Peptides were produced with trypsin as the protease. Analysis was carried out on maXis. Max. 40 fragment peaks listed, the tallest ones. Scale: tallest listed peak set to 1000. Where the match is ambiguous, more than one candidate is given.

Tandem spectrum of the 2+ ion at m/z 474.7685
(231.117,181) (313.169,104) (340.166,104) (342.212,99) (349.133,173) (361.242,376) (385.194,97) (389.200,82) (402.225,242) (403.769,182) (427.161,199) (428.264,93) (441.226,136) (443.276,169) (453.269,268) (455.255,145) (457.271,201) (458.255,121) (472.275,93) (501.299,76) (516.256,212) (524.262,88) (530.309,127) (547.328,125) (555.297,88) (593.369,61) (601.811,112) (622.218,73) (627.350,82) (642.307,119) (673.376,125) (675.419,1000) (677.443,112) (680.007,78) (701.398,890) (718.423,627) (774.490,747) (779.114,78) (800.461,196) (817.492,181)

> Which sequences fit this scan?
MVK(+43.01)WITK (fairly high, 90%)

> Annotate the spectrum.
361.242 y3; 547.328 y4; 718.423 y5; 817.492 y6; 231.117 b2; 402.225 b3; 701.398 y5-NH3; 800.461 y6-NH3; 385.194 b3-NH3

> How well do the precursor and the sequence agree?
The error is -4.0 ppm, given a calculated m/z of 474.7704.